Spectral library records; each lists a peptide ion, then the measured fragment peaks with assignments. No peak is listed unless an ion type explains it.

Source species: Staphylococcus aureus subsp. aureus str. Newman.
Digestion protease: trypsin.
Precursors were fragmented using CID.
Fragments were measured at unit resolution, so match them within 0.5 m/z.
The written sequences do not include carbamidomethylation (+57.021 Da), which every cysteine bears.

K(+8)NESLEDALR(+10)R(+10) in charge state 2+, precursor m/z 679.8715
351.33 | 4.4 <y2> / 380.33 | 2.9 <b3> / 464.48 | 2.4 <y3> / 490.33 | 25.2 <y8 2+> / 517.46 | 6.8 <y4-H2O> / 535.45 | 36.1 <y4> /
536.47 | 3.8 <y4 iso1> / 580.38 | 3.0 <b5> / 612.03 | 19.4 <y10 2+> / 632.51 | 6.8 <y5-H2O> / 650.53 | 11.5 <y5> / 671.06 | 100.0 <precursor-H2O 2+> /
709.46 | 5.5 <b6> / 710.49 | 2.6 <b6 iso1> / 761.50 | 4.1 <y6-H2O> / 806.48 | 4.7 <b7-H2O> / 824.54 | 35.7 <b7> / 825.53 | 8.4 <b7 iso1> /
961.68 | 6.1 <y8-H2O> / 979.69 | 4.2 <y8> / 1090.76 | 3.9 <y9-H2O> / 1174.76 | 20.4 <b10> / 1175.66 | 6.2 <b10 iso1> / 1204.74 | 3.7 <y10-H2O>
Confidence: high

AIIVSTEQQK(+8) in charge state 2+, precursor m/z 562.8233
185.10 | 15.6 <b2> / 298.15 | 32.4 <b3> / 369.33 | 8.0 <a4> / 393.22 | 6.6 <y3-H2O> / 397.32 | 24.3 <b4> / 411.29 | 6.0 <y3> /
461.90 | 11.1 <y8-H2O 2+> / 470.75 | 51.2 <y8 2+> / 484.40 | 11.0 <b5> / 523.38 | 4.4 <y4-NH3> / 527.43 | 4.2 <y9 2+> / 540.44 | 21.9 <y4> /
541.45 | 6.5 <y4 iso1> / 553.92 | 28.9 <precursor-H2O 2+> / 641.40 | 23.1 <y5> / 710.42 | 5.3 <y6-H2O> / 711.39 | 5.6 <y6-NH3> / 714.51 | 6.1 <b7> /
728.47 | 100.0 <y6> / 809.55 | 4.3 <y7-H2O> / 810.54 | 4.9 <y7-NH3> / 827.54 | 67.1 <y7> / 940.63 | 39.8 <y8> / 970.60 | 11.5 <b9>
Confidence: high

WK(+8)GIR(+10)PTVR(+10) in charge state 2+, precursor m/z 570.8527
185.08 | 18.9 <y1> / 306.25 | 23.4 <b2-NH3> / 323.27 | 4.9 <b2> / 409.86 | 21.8 <y7 2+> / 477.97 | 11.1 <y8 2+> / 482.30 | 40.2 <y4> /
483.31 | 7.1 <y4 iso1> / 493.22 | 4.5 <b4> / 561.74 | 100.0 <precursor-H2O 2+> / 630.39 | 10.7 <y5-H2O> / 641.43 | 5.3 <b5-H2O> / 659.46 | 25.0 <b5> /
743.58 | 4.1 <y6-H2O> / 818.64 | 11.0 <y7> / 839.57 | 5.1 <b7-H2O> / 936.73 | 4.9 <y8-H2O> / 938.69 | 4.9 <b8-H2O> / 956.63 | 36.7 <b8> /
957.65 | 15.8 <b8 iso1>
Confidence: high